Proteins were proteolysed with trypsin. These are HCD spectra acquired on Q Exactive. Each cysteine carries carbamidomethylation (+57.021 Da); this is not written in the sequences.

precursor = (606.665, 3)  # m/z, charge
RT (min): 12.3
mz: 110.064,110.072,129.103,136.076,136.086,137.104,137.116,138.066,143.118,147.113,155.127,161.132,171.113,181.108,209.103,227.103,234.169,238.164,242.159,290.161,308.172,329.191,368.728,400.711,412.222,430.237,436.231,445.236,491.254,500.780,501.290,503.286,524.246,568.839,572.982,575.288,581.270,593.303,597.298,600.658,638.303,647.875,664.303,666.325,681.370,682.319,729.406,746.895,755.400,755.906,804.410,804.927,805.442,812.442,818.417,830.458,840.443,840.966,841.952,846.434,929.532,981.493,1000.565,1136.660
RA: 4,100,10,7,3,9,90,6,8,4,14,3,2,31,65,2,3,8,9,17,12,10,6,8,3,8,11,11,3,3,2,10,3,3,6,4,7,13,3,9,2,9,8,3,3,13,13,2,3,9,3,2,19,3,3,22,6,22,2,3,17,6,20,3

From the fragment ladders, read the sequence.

With m/z 606.665 and charge 3+, the precursor has a neutral mass of 1816.973 Da.

Starting from water plus a proton (19.018), the y series reads from the C-terminus:
y1 155.127: +136.109 = K(+8.01)
y2 242.159: +87.032 = S
y3 329.191: +87.032 = S
y4 430.237: +101.046 = T
y5 593.303: +163.066 = Y
y6 729.406: +136.103 = K(+8.01)
y7 830.458: +101.052 = T
y8 929.532: +99.074 = V
y9 1000.565: +71.033 = A
y10 1136.660: +136.095 = K(+8.01)
Last y ion to whole peptide (MH+): 681.32 = an open gap

b series | from N-terminus | start H+ (1.007):
b2 209.103: +208.096 = a gap (could be A + H, in either order)
b3 308.172: +99.069 = V
b5 524.246: +216.074 = a gap (could be D + T, or E + S, in either order)
b6 581.270: +57.024 = G
b7 682.319: +101.049 = T
b8 818.417: +136.098 = K(+8.01)

What the steps support is [208.096]V[216.074]GTK(+8)AVTK(+8)YTSSK(+8); they leave the rest open.

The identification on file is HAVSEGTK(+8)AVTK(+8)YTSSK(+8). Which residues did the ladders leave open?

208.096 = HA (calculated 208.096)
216.074 = SE (calculated 216.075)
Its calculated mass is 1816.975 Da, and the precursor gives 1816.973.

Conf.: high
Assigned peaks:
155.127 y1
242.159 y2
329.191 y3
430.237 y4
593.303 y5
729.406 y6
830.458 y7
929.532 y8
1000.565 y9
500.780 y9++
1136.660 y10
568.839 y10++
647.875 y12++
755.906 y14++
805.442 y15++
840.966 y16++
209.103 b2
308.172 b3
524.246 b5
581.270 b6
682.319 b7
818.417 b8
445.236 b9++
137.116 y1-H2O
412.222 y4-H2O
575.288 y5-H2O
812.442 y7-H2O
746.895 y14-H2O++
290.161 b3-H2O
664.303 b7-H2O
400.711 b8-H2O++
436.231 b9-H2O++
181.108 a2
600.658 precursor-H2O+++
143.118 int. AV-CO
171.113 int. AV
238.164 int. TK(+8)
110.072 Imm-H
136.076 Imm-Y